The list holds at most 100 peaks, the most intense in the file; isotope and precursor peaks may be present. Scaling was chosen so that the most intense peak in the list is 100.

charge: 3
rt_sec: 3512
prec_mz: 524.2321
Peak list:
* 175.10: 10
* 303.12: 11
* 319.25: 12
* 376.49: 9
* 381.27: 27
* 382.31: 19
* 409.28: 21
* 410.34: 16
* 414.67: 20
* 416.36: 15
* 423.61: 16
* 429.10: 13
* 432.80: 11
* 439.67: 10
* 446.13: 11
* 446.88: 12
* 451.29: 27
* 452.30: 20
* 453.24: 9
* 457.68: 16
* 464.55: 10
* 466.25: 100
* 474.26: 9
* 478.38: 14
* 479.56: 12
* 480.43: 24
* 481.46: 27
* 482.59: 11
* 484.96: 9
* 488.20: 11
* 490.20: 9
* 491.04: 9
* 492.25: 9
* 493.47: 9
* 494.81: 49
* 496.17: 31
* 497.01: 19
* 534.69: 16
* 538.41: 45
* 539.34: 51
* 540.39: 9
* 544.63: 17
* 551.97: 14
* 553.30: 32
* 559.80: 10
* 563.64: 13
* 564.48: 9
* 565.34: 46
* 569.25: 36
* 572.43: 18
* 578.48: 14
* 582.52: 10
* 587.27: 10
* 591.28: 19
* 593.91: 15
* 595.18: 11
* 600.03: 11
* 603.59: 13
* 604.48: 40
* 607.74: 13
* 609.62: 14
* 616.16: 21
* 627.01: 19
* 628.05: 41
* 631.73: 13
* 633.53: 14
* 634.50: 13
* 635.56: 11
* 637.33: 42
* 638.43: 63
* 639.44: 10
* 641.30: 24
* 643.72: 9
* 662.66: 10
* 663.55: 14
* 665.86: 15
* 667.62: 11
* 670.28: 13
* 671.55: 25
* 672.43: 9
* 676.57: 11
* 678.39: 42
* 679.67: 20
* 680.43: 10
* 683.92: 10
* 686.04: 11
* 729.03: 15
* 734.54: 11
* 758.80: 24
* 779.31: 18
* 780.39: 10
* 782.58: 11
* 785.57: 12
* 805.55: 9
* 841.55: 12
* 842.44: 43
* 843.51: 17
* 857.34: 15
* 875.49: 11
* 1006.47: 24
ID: HENEMFSMVFSGR (very strong)
Mods: none
Formula: C67H99N19O21S2
Monoisotopic mass: 1569.6704 Da
Error: +2.6 ppm
Intensity explained: 19%
Backbone bonds with an ion: 7 of 12
Organism: Mus musculus
Observed mass: 1569.674 Da
Stretches of unproven order: H1-N3, E4-M5, F6-M8
Peak identities:
* 466.25 = y4
* 494.81 = b8-18^2+
* 565.34 = y5
* 553.30 = b9^2+
* 381.27 = b3
* 641.30 = b5
* 1006.47 = b8
* 627.01 = b10^2+
* 670.28 = b11^2+
* 319.25 = y3
* 175.10 = y1

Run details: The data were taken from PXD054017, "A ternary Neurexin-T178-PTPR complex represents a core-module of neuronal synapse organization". The study covers Mus musculus and Rattus norvegicus. Sample details: material: brain membrane fraction; treatment: control IgG affinity purification; method: Orbitrap Elite, CID top10. Digestion was done with trypsin. Fragmentation = CID. Low-resolution MS/MS; allow 0.5 m/z on fragment masses.